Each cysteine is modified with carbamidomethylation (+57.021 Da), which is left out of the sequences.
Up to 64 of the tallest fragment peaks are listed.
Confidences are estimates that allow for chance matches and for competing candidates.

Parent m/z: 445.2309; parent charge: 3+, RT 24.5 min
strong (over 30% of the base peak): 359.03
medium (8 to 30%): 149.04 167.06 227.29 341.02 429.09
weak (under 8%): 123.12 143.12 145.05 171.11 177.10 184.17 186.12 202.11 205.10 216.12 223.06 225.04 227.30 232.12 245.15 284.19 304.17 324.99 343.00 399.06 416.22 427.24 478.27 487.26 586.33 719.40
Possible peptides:
  ENLDRDIALM(ox)K (60%)
Precursor neutral mass: 1332.671 Da
Fragment matches: 478.27 = y4

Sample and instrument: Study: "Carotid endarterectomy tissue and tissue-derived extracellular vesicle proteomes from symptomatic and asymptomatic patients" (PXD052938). Organism: Homo sapiens. Peptides were produced with trypsin as the protease. Acquisition details: instrument Orbitrap Exploris 480, fragmentation HCD.